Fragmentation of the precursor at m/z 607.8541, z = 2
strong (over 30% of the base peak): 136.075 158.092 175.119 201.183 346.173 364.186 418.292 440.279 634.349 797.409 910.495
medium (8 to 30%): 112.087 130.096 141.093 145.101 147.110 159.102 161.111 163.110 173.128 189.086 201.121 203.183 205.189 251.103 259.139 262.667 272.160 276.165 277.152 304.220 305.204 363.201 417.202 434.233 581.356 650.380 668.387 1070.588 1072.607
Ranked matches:
- [+304.2054]-LYSIASTR (0.99)
Formula: C47[13C]7H91N14[15N]O16
Assigned peaks: y1 175.12, y3-NH3 346.17, imm. Y 136.08, b1 418.29, y7 797.41, y1-NH3 158.09, y6 634.35, internal YSI 364.19, y4 434.23, b3 668.39, y2-NH3 259.14, y4-NH3 417.20, b2 581.36, internal SIA 272.16, internal SI-CO 173.13, y2 276.17, b3-H2O 650.38, internal SI 201.12, internal ST 189.09, imm. R-NH3 112.09, internal YS 251.10

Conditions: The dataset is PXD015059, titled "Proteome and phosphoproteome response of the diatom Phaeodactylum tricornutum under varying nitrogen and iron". Organism(s): Phaeodactylum tricornutum. Experimental condition: material: cells. Digested with trypsin. MS instrument: LTQ Orbitrap Velos.